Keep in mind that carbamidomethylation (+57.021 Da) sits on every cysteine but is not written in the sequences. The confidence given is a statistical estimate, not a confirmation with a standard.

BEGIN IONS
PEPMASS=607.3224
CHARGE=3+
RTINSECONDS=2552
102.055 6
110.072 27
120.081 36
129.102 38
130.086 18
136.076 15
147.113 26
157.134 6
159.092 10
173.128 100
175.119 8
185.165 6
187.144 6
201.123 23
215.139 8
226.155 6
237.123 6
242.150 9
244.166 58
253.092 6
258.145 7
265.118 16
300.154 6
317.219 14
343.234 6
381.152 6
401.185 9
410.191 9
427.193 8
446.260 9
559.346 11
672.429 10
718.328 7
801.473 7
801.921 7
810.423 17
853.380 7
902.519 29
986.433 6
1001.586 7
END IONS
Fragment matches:
- 147.113: y1+ +K
- 317.219: y3+ +GL
- 446.260: y4+ +E
- 559.346: y5+ +L
- 672.429: y6+ +I
- 801.473: y7+ +E
- 902.519: y8+ +T
- 1001.586: y9+ +V
- 810.423: y15++
- 201.123: b2+ +SL
- 258.145: b3+ +G
- 718.328: b7+
- 410.191: b8++ +T
- 129.102: y1-H2O+
- 130.086: y1-NH3+
- 401.185: b8-H2O++
- 173.128: a2+
- 242.150: int LGA
- 253.092: int HD
- 300.154: int LEG
- 381.152: int GAHD
- 102.055: Imm-E
- 110.072: Imm-H
Suggested sequence: SLGAHDHTVTEILEGLK
Probability: 99%
Calculated monoisotopic mass: 1818.9476 Da
Intensity explained: 65%

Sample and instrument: Digestion enzyme: trypsin. What were the spectra measured on? Q Exactive HF-X.